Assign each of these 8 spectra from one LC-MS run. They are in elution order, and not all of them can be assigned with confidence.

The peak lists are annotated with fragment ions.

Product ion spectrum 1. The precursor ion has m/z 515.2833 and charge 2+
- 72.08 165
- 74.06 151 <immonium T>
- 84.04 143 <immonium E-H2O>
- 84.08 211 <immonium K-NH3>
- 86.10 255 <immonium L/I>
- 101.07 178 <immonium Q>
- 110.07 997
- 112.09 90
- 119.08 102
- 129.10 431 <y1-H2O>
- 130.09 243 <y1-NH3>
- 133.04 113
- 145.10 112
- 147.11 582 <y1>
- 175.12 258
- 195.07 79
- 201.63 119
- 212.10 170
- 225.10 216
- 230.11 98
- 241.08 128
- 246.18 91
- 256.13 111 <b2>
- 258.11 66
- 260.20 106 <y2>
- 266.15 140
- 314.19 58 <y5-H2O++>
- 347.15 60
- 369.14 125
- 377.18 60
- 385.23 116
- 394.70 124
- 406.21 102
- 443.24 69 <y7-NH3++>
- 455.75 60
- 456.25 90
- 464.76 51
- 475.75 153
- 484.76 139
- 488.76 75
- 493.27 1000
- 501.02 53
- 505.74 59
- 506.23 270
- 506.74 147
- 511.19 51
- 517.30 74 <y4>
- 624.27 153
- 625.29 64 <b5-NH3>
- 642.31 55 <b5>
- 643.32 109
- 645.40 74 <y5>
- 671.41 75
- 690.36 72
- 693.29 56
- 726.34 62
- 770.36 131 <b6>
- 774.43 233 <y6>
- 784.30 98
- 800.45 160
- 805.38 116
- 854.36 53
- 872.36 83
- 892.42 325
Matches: {"(+26)-TQEKEQIK": 0.55, "something unlisted": 0.45}

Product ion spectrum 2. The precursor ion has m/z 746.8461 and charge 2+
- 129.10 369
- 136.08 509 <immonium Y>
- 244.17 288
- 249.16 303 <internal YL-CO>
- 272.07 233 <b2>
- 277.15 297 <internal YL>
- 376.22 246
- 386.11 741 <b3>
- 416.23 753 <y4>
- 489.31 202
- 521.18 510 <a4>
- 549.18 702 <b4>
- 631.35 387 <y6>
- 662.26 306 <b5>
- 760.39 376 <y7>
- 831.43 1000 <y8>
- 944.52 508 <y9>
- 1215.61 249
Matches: {"C(cam)Q(-nh3)NYLAESKPSGR": 0.60, "C(cam)QN(-nh3)YLAESKPSGR": 0.15, "something unlisted": 0.25}

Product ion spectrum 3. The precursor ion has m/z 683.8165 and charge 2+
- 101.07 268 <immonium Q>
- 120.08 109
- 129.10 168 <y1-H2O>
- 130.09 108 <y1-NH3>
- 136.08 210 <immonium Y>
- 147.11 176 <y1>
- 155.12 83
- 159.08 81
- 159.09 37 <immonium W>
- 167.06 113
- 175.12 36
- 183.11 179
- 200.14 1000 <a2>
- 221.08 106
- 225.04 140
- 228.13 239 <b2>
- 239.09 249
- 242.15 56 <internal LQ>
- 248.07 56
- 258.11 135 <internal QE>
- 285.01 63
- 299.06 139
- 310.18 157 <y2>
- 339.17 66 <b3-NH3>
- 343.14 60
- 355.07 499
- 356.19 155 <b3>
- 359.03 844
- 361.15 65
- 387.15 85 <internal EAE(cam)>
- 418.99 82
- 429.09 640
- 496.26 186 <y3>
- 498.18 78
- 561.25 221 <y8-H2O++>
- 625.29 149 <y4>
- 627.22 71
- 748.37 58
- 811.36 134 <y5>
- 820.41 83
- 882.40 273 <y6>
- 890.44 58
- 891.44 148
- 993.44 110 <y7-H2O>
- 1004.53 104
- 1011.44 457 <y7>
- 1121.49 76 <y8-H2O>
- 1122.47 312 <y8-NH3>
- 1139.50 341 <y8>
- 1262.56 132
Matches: {"NLQEAE(cam)EWYK": 0.70, "NLQEAEE(cam)WYK": 0.05, "something unlisted": 0.25}

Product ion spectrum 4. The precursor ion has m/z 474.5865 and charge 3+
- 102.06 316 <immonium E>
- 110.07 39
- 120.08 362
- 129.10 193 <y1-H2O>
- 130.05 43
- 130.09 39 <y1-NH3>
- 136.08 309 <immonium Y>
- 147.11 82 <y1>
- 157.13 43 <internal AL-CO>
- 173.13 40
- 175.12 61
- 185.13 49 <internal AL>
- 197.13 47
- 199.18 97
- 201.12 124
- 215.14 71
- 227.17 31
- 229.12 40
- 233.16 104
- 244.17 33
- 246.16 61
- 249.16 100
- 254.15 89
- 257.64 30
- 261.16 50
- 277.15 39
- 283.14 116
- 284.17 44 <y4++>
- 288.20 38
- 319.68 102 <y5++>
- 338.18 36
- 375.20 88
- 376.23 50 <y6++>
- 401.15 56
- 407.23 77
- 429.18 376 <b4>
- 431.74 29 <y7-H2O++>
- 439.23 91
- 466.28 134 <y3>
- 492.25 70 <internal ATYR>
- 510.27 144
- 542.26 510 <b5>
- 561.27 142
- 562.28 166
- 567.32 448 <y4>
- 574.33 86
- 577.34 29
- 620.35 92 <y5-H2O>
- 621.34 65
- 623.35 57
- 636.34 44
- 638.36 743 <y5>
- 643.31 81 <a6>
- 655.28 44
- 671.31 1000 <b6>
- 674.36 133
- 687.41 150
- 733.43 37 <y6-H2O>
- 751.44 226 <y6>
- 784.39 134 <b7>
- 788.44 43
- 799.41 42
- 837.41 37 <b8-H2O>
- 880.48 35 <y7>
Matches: {"M(ox)ALD(-h2o)IEIATYRK": 0.85, "something unlisted": 0.15}

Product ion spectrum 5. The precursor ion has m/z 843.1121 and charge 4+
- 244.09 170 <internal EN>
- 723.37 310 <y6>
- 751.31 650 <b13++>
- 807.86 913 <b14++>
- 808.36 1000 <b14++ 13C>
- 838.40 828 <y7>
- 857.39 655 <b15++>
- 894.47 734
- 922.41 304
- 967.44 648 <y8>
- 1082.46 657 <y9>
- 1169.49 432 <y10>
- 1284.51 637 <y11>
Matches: {"SKEGHSLEM(ox)ENENLVEN(deam)GADSDEDDNSFLK": 0.60, "SKEGHSLEM(ox)ENENLVENGADSDEDDNSFLK as its M+1 isotope": 0.25}

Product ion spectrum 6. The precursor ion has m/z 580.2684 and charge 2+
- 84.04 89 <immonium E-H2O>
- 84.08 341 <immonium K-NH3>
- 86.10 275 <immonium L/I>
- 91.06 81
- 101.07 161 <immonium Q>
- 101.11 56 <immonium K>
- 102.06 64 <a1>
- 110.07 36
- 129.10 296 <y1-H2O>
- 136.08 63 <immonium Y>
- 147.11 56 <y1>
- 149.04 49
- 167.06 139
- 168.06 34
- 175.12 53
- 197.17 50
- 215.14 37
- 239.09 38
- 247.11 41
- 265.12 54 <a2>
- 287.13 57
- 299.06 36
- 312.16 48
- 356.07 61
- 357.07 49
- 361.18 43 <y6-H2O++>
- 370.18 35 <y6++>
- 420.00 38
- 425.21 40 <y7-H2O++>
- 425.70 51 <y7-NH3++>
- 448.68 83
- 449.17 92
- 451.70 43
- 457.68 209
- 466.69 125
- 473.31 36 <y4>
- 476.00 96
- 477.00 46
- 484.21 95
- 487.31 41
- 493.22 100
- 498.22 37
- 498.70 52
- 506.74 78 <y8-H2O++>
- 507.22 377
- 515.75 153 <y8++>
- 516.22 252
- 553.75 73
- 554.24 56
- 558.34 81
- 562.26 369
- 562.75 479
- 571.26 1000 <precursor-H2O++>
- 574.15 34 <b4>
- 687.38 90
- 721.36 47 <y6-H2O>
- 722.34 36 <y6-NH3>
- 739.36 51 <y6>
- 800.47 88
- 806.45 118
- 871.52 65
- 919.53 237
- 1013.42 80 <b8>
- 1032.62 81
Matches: {"EYQDLLNVK, carrying a calcium ion in place of two protons (+37.947 Da) at an undetermined site": 0.35, "something unlisted": 0.65}

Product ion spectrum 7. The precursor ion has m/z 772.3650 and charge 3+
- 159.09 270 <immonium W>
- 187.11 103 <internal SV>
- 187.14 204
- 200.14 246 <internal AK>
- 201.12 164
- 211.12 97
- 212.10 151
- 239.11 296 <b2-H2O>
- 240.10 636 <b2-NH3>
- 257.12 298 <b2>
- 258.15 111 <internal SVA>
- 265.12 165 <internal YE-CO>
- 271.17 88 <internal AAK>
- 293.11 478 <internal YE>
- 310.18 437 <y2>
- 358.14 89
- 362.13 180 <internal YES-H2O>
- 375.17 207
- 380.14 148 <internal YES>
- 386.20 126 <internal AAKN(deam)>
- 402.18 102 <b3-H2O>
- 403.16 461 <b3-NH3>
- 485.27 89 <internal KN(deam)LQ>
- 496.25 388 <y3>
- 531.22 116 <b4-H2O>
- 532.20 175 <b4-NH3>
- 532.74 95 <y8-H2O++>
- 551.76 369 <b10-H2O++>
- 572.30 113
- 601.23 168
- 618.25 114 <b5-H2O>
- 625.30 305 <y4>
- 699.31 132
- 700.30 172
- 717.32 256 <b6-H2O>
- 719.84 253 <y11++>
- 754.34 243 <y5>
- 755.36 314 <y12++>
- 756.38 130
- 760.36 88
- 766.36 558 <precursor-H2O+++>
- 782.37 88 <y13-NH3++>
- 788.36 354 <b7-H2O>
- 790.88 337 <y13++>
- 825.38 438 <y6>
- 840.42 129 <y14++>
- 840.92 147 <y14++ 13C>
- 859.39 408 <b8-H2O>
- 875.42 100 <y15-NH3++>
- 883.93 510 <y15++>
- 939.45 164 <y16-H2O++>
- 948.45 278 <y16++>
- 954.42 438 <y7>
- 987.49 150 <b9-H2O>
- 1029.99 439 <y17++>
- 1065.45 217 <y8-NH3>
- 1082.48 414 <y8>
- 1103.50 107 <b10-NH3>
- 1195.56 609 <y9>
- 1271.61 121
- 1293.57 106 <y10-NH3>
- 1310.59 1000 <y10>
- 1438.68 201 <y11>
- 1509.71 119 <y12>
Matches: {"QQYESVAAKN(deam)LQEAEEWYK": 0.99}

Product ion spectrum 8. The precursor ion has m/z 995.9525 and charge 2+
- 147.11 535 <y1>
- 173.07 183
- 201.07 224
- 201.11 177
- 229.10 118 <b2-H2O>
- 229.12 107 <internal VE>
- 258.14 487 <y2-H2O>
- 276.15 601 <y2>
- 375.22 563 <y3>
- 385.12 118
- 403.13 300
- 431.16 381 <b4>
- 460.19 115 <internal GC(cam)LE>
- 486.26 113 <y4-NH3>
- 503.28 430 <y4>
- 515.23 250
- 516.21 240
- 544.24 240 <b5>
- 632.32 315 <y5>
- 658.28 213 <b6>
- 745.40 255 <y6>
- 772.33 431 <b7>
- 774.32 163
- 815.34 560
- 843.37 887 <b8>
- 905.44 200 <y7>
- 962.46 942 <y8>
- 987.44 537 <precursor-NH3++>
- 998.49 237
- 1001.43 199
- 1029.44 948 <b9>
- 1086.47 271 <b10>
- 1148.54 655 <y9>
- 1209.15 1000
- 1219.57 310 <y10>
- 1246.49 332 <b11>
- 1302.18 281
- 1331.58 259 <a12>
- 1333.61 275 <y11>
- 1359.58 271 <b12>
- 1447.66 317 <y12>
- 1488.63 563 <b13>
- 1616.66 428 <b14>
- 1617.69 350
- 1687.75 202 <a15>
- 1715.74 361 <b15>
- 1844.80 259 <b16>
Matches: {"M(ox)VSD(-h2o)INNAWGC(cam)LEQVEK": 0.55, "M(ox)VS(-h2o)DINNAWGC(cam)LEQVEK": 0.30, "something unlisted": 0.15}

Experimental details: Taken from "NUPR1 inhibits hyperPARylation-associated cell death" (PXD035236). Biological source: Homo sapiens. The study identifies proteins that bind the stress protein NUPR1 in pancreatic cancer MiaPaCa-2 cells. Flag- or GFP-tagged NUPR1, or control constructs, were immunoprecipitated with anti-Flag or GFP-Trap beads from cells grown normally or under 24 h glucose starvation. Eluates were analysed by LC-MS/MS. Experimental condition: strain: MiaPaCa-2; material: cell lysate immunoprecipitate; genotype: Flag-NUPR1 overexpression; treatment: glucose starvation; time: 24 h; extract: anti-Flag immunoprecipitation. Peptides were produced with trypsin as the protease. Note that the data were acquired on Q Exactive Plus with HCD fragmentation.